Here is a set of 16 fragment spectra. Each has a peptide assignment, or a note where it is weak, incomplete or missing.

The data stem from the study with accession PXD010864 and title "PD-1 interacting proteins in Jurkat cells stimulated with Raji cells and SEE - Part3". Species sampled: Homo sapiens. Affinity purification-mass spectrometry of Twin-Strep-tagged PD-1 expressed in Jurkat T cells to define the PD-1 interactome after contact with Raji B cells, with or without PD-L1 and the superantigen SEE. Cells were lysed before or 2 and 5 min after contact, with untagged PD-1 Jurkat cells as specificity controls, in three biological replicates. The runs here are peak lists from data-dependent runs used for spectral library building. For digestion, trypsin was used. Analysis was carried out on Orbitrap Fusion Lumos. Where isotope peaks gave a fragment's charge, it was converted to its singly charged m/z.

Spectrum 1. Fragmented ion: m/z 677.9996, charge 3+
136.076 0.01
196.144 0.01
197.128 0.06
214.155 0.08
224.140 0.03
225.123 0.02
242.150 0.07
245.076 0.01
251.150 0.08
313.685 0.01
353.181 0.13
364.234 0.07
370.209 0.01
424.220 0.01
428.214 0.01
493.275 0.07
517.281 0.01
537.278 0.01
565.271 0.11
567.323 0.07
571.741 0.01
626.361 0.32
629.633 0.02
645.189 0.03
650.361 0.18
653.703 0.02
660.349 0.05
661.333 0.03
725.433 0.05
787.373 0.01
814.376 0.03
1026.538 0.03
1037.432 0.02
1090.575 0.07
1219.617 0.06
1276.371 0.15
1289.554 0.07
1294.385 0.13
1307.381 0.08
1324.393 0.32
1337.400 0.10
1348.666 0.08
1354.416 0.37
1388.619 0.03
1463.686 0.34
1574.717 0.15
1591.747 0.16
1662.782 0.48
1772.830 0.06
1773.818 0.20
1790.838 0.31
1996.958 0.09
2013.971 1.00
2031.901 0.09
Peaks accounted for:
- y5, 626.361
- y5++, 313.685
- y6, 725.433
- y9++, 517.281
- y10, 1090.575
- y11, 1219.617
- y12, 1348.666
- y13, 1463.686
- y14, 1591.747
- y15, 1662.782
- y16, 1790.838
- b2, 242.150
- b3, 370.209
- y10-NH3++, 537.278
- y14-NH3, 1574.717
- y14-H2O++, 787.373
- y16-H2O, 1772.830
- y16-NH3, 1773.818
- b2-H2O, 224.140
- b2-NH3, 225.123
- b3-NH3, 353.181
- b4-NH3, 424.220
- b12-H2O, 1289.554
- b13-H2O, 1388.619
- a2, 214.155
- int(VP), 197.128
- int(DE), 245.076
Top hit: QLQAQDEEGGGH[Carbamidomethyl]VPERPK
Confidence: 70%
Precursor neutral mass: 2030.977 Da

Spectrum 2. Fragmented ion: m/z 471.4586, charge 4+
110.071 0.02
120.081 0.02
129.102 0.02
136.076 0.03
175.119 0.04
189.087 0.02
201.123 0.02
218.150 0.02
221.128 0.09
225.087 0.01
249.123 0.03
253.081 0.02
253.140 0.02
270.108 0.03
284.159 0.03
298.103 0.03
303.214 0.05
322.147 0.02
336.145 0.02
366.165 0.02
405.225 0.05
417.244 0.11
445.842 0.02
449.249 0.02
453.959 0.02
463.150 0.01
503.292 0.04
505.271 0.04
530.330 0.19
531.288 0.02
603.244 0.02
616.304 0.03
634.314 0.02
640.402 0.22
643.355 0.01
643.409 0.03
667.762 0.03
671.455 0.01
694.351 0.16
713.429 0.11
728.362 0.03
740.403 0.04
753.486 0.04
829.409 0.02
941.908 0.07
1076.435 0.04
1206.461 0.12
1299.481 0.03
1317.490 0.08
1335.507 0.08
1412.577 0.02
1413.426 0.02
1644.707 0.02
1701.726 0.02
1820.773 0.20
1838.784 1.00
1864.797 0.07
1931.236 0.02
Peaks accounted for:
- y1, 175.119
- y2, 303.214
- y4, 505.271
- y4++, 253.140
- y5, 634.314
- y9, 1206.461
- y10, 1335.507
- y10+++, 445.842
- y13, 1644.707
- b4, 449.249
- y5-H2O, 616.304
- y10-H2O, 1317.490
- precursor++, 941.908
- imm H, 110.071
- imm F, 120.081
Top hit: HTPLVEFEEEESDKR plus a calcium ion in place of two protons (+37.947 Da), site not determined
Confidence: 90%
Protein's organism: Homo sapiens; Precursor neutral mass: 1881.805 Da

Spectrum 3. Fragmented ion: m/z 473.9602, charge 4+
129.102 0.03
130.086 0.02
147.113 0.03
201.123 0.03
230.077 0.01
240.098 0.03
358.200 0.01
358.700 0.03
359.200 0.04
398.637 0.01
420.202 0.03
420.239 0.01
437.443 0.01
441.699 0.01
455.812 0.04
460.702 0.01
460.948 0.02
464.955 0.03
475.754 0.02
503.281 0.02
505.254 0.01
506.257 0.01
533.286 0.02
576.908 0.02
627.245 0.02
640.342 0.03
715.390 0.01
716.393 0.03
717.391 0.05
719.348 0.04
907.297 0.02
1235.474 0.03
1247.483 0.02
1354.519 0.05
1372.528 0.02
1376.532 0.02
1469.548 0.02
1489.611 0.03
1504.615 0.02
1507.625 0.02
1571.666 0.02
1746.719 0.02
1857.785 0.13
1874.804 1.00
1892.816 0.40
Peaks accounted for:
- y1, 147.113
- y4, 503.281
- y5, 640.342
- y7++, 420.239
- b10++, 627.245
- b14, 1746.719
- y1-H2O, 129.102
- y1-NH3, 130.086
- y8-H2O++, 475.754
- b7-H2O, 907.297
- b10-H2O, 1235.474
- b11-H2O, 1372.528
- precursor, 1892.816
Top hit: EQLEEEEEAKHNLEK + a calcium ion in place of two protons (+37.947 Da) (site open)
Confidence: 40%
Precursor neutral mass: 1891.812 Da

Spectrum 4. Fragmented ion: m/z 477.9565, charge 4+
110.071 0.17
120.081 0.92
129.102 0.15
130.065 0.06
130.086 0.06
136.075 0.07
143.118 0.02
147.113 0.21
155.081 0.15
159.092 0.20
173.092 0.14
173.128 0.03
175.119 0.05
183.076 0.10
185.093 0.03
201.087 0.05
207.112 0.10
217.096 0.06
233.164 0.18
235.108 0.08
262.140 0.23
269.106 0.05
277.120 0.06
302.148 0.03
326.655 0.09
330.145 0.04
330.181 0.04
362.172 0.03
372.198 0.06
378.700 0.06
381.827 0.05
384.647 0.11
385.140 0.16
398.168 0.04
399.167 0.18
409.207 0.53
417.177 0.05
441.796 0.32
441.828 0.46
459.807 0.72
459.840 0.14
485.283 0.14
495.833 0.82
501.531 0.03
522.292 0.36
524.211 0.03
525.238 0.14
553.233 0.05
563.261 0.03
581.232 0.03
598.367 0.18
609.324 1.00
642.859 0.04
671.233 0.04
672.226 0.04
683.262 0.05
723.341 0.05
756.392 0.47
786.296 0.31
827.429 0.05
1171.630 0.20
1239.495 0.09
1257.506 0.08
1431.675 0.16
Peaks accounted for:
- y1, 147.113
- y10, 1257.506
- b2, 269.106
- b4, 553.233
- b4++, 277.120
- b5++, 326.655
- b6, 723.341
- b6++, 362.172
- b9++, 581.232
- b12+++, 501.531
- y1-H2O, 129.102
- y1-NH3, 130.086
- y10-H2O, 1239.495
- b3-H2O, 398.168
- a4, 525.238
- imm H, 110.071
- imm F, 120.081
- imm Y, 136.075
- imm W, 159.092
Top hit: HMFHVAWVDPEDPYK plus a calcium ion in place of two protons (+37.947 Da), site not determined
Confidence: 75%
Precursor neutral mass: 1907.797 Da

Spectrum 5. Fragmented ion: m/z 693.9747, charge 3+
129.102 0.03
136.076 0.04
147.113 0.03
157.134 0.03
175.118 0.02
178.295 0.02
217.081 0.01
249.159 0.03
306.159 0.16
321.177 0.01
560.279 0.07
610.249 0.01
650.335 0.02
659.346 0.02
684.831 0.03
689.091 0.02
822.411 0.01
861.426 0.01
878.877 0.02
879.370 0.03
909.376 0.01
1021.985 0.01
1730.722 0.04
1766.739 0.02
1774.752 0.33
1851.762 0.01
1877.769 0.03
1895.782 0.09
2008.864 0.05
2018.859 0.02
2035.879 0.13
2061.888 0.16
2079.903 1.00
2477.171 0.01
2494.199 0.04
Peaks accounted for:
- y1, 175.118
- y2, 306.159
- y7, 861.426
- y14, 1766.739
- y15, 1895.782
- y16, 2008.864
- b10++, 610.249
- b15, 1774.752
- y15-H2O, 1877.769
- b15-H2O++, 878.877
- b15-NH3++, 879.370
- a2, 157.134
- precursor, 2079.903
Top hit: ALEEETKNHEAQIQDMR with a calcium ion in place of two protons (+37.947 Da); the site is not settled
Confidence: 40%
Precursor neutral mass: 2078.902 Da

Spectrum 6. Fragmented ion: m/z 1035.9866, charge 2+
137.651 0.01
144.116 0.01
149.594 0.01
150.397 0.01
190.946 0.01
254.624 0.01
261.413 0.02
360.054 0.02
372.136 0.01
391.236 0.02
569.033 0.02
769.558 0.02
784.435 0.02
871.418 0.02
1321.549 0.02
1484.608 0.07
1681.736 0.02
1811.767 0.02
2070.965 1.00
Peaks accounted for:
- y3, 391.236
- b13, 1321.549
- b14, 1484.608
- b17, 1811.767
- precursor, 2070.965
Top hit: DVDDGLQAAEEVGYPVMIK and a sodium ion in place of a proton (+21.982 Da), position not fixed by the fragments
Confidence: 40%
Precursor neutral mass: 2069.959 Da

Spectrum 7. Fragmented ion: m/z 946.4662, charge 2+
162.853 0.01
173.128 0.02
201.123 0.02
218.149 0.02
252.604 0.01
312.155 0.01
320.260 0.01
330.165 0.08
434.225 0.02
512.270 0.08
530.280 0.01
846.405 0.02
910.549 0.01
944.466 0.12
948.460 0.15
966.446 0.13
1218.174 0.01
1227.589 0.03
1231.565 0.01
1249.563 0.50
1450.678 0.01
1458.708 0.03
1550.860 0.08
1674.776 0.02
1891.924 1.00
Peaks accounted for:
- y2, 218.149
- y4, 434.225
- y9, 944.466
- y12, 1249.563
- y16++, 846.405
- b2, 201.123
- b3, 330.165
- b5, 530.280
- b9, 948.460
- b14, 1458.708
- b16, 1674.776
- b3-H2O, 312.155
- b5-H2O, 512.270
- a2, 173.128
- precursor, 1891.924
Top hit: TVELSIPADPANLDSEAK, carrying a sodium ion in place of a proton (+21.982 Da) at an undetermined site
Confidence: 40%
Precursor neutral mass: 1890.918 Da

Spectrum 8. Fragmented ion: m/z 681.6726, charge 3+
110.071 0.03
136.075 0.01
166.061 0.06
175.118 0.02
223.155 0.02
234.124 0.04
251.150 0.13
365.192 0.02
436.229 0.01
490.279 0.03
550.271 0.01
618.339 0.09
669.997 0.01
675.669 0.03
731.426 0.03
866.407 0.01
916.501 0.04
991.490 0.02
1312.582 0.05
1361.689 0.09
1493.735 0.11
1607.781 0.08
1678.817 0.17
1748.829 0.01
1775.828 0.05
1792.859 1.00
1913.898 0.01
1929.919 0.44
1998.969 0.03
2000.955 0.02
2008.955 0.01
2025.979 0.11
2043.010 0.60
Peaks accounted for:
- y1, 175.118
- y4, 490.279
- y5, 618.339
- y6, 731.426
- y8, 916.501
- y13, 1493.735
- y14, 1607.781
- y15, 1678.817
- y16, 1792.859
- y17, 1929.919
- b2, 251.150
- b3, 365.192
- b4, 436.229
- b5, 550.271
- b12, 1312.582
- y16-NH3, 1775.828
- a2, 223.155
- precursor-H2O+++, 675.669
- precursor, 2043.010
- imm H, 110.071
Top hit: IHNANPELTDGQIQAMLR and a sodium ion in place of a proton (+21.982 Da), position not fixed by the fragments
Confidence: 90%
Protein's organism: Homo sapiens; Precursor neutral mass: 2041.996 Da

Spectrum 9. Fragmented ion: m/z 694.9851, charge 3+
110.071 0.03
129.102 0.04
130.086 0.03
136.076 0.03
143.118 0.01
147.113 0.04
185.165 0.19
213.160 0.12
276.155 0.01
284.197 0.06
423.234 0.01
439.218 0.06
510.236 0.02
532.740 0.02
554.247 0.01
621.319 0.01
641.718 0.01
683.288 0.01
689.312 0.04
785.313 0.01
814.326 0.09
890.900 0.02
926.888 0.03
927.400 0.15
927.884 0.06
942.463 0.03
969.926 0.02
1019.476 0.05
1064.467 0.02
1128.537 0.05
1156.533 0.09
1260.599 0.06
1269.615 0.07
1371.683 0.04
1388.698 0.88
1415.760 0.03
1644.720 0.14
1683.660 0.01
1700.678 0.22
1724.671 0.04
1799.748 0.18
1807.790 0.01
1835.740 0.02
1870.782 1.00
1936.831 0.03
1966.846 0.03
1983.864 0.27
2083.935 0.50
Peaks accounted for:
- y1, 147.113
- y2, 276.155
- y3, 439.218
- y4, 554.247
- y5, 683.288
- y6, 814.326
- y8, 1064.467
- y8++, 532.740
- y13, 1700.678
- y14, 1799.748
- y15, 1870.782
- y16, 1983.864
- b2, 213.160
- b3, 284.197
- b9, 1019.476
- b10, 1156.533
- b11, 1269.615
- b14, 1644.720
- b15, 1807.790
- b16, 1936.831
- y1-H2O, 129.102
- y1-NH3, 130.086
- y12-NH3++, 785.313
- y13-NH3, 1683.660
- y15-H2O++, 926.888
- y16-NH3, 1966.846
- a2, 185.165
- a10, 1128.537
- precursor-NH3+++, 689.312
- imm H, 110.071
- imm Y, 136.076
Top hit: VLAVNQENEHLMEDYEK, carrying a sodium ion in place of a proton (+21.982 Da) at an undetermined site
Confidence: 90%
Protein's organism: Homo sapiens; Precursor neutral mass: 2081.933 Da

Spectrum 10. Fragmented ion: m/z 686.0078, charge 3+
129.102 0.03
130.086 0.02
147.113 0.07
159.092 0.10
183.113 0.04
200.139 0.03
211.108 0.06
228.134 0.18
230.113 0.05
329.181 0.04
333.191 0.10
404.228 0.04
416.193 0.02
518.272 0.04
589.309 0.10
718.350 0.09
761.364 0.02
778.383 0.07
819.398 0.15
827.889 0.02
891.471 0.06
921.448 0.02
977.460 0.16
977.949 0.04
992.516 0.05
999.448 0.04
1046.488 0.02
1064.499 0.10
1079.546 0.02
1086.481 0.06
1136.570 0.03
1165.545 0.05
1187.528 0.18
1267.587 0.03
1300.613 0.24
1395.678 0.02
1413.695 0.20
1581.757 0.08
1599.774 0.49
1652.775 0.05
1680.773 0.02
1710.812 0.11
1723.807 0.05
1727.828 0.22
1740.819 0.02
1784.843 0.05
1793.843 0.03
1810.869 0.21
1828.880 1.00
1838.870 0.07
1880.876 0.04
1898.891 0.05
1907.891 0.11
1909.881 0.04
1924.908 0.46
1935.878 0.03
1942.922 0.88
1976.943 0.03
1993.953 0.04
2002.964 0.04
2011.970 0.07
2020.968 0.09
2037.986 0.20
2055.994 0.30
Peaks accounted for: nothing assigned
Top hit: not identified
Precursor neutral mass: 2055.002 Da

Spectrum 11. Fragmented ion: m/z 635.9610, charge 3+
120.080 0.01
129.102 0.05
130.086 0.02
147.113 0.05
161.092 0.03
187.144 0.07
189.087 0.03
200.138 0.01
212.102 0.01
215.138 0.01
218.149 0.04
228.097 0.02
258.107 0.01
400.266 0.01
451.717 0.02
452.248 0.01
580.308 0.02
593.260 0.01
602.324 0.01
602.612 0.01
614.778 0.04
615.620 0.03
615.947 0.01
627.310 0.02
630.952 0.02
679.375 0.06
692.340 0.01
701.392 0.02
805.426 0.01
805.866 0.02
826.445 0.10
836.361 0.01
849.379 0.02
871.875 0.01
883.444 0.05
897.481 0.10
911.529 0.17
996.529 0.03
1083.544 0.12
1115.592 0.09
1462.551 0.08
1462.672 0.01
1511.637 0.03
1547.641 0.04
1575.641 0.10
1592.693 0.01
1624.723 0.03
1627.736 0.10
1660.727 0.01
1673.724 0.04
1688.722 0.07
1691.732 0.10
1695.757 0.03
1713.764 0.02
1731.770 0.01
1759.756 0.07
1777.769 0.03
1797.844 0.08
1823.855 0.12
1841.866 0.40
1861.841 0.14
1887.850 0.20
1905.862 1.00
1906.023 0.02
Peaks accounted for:
- y1, 147.113
- y2, 218.149
- y11, 1462.672
- y13, 1691.732
- b2, 215.138
- b11, 1462.551
- b12, 1575.641
- b13, 1688.722
- b14, 1759.756
- y1-H2O, 129.102
- y1-NH3, 130.086
- y2-H2O, 200.138
- y13-CH4SO, 1627.736
- y13-H2O, 1673.724
- b12-CH4SO, 1511.637
- b13-CH4SO, 1624.723
- b13-NH3++, 836.361
- b14-CH4SO, 1695.757
- b14-NH3++, 871.875
- a2, 187.144
- a12, 1547.641
- a13, 1660.727
- a14, 1731.770
- precursor, 1905.862
Top hit: TLNDM[Oxidation]RQEYEQLIAK with a calcium ion in place of two protons (+37.947 Da); the site is not settled
Confidence: 40%
Precursor neutral mass: 1904.861 Da

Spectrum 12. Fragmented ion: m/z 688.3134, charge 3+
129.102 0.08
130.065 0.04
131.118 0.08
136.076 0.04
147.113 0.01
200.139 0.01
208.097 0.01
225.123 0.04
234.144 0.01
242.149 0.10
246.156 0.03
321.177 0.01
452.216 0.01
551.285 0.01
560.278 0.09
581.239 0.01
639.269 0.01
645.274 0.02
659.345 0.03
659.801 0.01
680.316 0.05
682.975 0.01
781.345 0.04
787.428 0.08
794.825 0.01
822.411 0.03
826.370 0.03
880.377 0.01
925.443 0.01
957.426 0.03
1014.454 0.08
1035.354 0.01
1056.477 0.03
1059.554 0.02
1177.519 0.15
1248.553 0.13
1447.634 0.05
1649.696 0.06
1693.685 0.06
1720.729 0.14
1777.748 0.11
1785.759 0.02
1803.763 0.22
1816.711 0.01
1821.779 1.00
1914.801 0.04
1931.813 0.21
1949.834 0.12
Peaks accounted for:
- y1, 147.113
- y2, 234.144
- y7, 787.428
- y12, 1447.634
- y14, 1649.696
- y15, 1720.729
- y16, 1821.779
- y17, 1949.834
- b2, 242.149
- b10++, 581.239
- b14++, 794.825
- y1-H2O, 129.102
- y16-H2O, 1803.763
- y17-H2O, 1931.813
- b2-NH3, 225.123
- imm Y, 136.076
Top hit: LQTASDESYKDPTNIQSK plus a calcium ion in place of two protons (+37.947 Da), site not determined
Confidence: 90%
Protein's organism: Homo sapiens; Precursor neutral mass: 2061.918 Da

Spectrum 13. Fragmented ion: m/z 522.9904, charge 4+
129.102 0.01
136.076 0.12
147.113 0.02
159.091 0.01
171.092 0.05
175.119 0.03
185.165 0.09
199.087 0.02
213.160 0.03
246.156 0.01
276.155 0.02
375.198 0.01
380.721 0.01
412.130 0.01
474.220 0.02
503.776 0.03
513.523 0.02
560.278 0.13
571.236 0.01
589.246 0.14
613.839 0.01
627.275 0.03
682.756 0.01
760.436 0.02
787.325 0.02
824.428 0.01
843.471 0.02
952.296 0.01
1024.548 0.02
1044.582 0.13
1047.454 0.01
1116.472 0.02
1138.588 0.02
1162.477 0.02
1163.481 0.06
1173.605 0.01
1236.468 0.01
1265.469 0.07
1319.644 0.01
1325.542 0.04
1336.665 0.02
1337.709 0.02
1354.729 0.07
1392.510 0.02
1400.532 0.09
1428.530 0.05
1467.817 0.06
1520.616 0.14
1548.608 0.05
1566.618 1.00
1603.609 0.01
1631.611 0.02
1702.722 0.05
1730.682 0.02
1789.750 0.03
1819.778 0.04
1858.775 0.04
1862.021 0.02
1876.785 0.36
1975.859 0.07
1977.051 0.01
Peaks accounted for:
- y1, 147.113
- y15, 1702.722
- y16, 1789.750
- y17, 1876.785
- y18, 1975.859
- b2, 213.160
- b16, 1730.682
- y1-H2O, 129.102
- y17-H2O, 1858.775
- a2, 185.165
- imm Y, 136.076
Top hit: IVSSSDVGHDEYSTQSLVK, carrying a calcium ion in place of two protons (+37.947 Da) at an undetermined site
Confidence: 40%
Precursor neutral mass: 2087.932 Da

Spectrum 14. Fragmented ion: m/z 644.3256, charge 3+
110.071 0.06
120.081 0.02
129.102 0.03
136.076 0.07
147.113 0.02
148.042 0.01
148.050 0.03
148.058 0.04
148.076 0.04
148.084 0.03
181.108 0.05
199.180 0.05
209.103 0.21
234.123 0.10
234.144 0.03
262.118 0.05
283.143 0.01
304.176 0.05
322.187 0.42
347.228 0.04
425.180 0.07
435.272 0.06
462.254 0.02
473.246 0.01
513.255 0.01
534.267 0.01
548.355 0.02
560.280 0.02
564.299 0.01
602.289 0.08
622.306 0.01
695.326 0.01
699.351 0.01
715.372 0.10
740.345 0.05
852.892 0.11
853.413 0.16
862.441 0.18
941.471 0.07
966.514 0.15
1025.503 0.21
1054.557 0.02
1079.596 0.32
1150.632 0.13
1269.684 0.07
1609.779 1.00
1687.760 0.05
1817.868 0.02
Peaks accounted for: nothing assigned
Top hit: none found
Precursor neutral mass: 1929.955 Da

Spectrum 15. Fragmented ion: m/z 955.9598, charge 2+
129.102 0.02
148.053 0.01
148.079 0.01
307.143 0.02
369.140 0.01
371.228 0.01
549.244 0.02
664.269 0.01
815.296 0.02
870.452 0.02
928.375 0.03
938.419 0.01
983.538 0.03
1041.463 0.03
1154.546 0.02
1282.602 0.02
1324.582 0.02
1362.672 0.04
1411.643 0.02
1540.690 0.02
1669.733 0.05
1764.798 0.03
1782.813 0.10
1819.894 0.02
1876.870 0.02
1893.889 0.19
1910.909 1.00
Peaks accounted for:
- y2, 307.143
- y4, 549.244
- y5, 664.269
- y6, 815.296
- y7, 928.375
- y8, 1041.463
- y9, 1154.546
- y10, 1282.602
- y11, 1411.643
- y12, 1540.690
- y13, 1669.733
- y14, 1782.813
- b3, 371.228
- b7, 870.452
- b8, 983.538
- b11, 1362.672
- b14, 1764.798
- y1-H2O, 129.102
- precursor, 1910.909
Top hit: KLEEEQIILEDQNC[Carbamidomethyl]K with a sodium ion in place of a proton (+21.982 Da) (unlocalised)
Confidence: 90%
Protein's organism: Homo sapiens; Precursor neutral mass: 1909.905 Da

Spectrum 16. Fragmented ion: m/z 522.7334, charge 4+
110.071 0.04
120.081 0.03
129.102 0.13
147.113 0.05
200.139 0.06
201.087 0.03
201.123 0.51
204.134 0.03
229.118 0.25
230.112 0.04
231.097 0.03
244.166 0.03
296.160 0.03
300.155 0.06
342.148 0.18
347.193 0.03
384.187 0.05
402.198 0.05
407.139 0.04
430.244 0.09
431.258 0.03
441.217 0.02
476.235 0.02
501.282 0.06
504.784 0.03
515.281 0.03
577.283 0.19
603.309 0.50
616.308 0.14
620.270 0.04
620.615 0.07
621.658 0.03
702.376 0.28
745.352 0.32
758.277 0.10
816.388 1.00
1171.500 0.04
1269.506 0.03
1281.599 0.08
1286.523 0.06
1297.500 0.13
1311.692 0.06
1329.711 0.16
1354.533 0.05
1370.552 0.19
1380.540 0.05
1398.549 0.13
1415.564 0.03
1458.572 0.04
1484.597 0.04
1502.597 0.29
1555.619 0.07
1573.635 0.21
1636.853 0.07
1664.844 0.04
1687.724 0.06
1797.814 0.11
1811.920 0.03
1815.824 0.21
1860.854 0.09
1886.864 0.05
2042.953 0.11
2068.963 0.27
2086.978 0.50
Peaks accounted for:
- y1, 147.113
- y3, 347.193
- y4, 476.235
- y5, 577.283
- y11, 1286.523
- y12, 1415.564
- y13, 1502.597
- y14, 1573.635
- b2, 230.112
- b4, 402.198
- b5, 515.281
- b12, 1297.500
- b13, 1398.549
- y1-H2O, 129.102
- y11-NH3, 1269.506
- y13-H2O, 1484.597
- y14-H2O, 1555.619
- b4-H2O, 384.187
- b13-H2O, 1380.540
- a13, 1370.552
Top hit: TQTAIASEDMPNTLTEAEK plus a calcium ion in place of two protons (+37.947 Da), site not determined
Confidence: 90%
Protein's organism: Homo sapiens; Precursor neutral mass: 2086.904 Da